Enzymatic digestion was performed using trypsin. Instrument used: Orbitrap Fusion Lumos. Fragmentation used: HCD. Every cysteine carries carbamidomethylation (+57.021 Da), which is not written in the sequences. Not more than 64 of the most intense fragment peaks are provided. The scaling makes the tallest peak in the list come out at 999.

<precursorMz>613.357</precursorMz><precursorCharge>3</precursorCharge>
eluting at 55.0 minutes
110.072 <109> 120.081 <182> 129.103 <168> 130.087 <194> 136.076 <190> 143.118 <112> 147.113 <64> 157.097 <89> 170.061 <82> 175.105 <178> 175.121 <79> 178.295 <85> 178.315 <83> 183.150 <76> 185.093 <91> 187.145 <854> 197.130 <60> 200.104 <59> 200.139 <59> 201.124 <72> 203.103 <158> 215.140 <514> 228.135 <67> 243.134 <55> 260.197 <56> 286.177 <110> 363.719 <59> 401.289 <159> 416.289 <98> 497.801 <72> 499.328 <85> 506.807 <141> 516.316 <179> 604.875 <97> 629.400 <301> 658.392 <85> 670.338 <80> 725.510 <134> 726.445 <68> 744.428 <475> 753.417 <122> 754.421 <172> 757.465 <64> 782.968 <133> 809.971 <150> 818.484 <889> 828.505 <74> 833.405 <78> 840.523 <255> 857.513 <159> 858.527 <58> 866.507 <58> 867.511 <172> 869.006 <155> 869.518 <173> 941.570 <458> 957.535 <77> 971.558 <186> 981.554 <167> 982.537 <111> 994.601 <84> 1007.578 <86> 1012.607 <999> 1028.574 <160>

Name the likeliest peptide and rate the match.
TTANRPILNLDLDLLR - 99%

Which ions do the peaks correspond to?
y1 +R 175.121
y3 +LL 401.289
y4 +D 516.316
y5 +L 629.400
y6 +D 744.428
y7 +L 857.513
y8 +N 971.558
y13++ 782.968
y14++ +A 818.484
y15++ +T 869.006
b2 +TT 203.103
b7 754.421
b8 +L 867.511
b9 +N 981.554
y14-NH3++ 809.971
b2-H2O 185.093
a2 175.105

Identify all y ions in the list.
y1, y3, y4, y5, y6, y7, y8, y13, y14 and y15.

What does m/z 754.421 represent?
m/z 754.421 is b7: the first 7 residues (TTANRPI), charge 1+.

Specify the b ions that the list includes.
b2, b7, b8 and b9.

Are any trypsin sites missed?
No missed sites.